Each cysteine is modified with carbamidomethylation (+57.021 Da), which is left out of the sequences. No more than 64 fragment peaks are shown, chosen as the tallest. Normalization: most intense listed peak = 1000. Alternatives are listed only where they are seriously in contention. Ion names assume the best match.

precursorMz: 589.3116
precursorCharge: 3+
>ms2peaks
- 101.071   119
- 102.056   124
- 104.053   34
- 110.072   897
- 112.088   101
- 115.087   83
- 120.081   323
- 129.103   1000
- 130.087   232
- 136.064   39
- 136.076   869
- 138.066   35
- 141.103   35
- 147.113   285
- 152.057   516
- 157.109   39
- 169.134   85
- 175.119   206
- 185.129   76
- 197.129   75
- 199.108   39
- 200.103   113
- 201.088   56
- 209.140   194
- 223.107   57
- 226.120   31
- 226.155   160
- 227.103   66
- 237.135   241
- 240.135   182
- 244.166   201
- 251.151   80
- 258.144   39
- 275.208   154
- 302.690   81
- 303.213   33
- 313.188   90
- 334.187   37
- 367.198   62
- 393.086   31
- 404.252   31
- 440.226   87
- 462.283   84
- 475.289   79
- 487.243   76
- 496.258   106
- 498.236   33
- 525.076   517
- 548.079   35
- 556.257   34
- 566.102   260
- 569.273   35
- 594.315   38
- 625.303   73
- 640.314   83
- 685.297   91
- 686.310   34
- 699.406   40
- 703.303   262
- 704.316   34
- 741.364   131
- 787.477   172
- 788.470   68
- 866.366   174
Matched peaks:
147.113 y1 +K
275.208 y2 +K
404.252 y3 +E
475.289 y4 +A
787.477 y7 +AQL
237.135 b2 +HV
703.303 b6
866.366 b7 +Y
129.103 y1-H2O
130.087 y1-NH3
699.406 y6-NH3
556.257 b5-H2O
685.297 b6-H2O
209.140 a2
313.188 internal LAQ
101.071 immonium Q
102.056 immonium E
110.072 immonium H
136.076 immonium Y
Peptide: HVSYSEYLAQLAEKK
Chance of being right: 99%
Chemical formula: C80H124N20O25 | Precursor error: +4.7 ppm | Matched intensity: 52% | Organism: Neurospora crassa | Order not shown by the fragments: H1-V2, S3-E6, A9-L11

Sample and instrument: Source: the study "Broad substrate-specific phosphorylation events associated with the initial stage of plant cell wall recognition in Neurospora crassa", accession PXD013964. The material is from Neurospora crassa. Experimental condition: strain: FGSC 2489; genotype: wild type; medium: Vogel's salts, pre-grown on 2% sucrose; treatment: glucomannodextrins; dose: 2 mM; time: 2 minute; extract: IMAC phosphopeptide enrichment. Proteolysis: trypsin. MS/MS acquired on Q Exactive.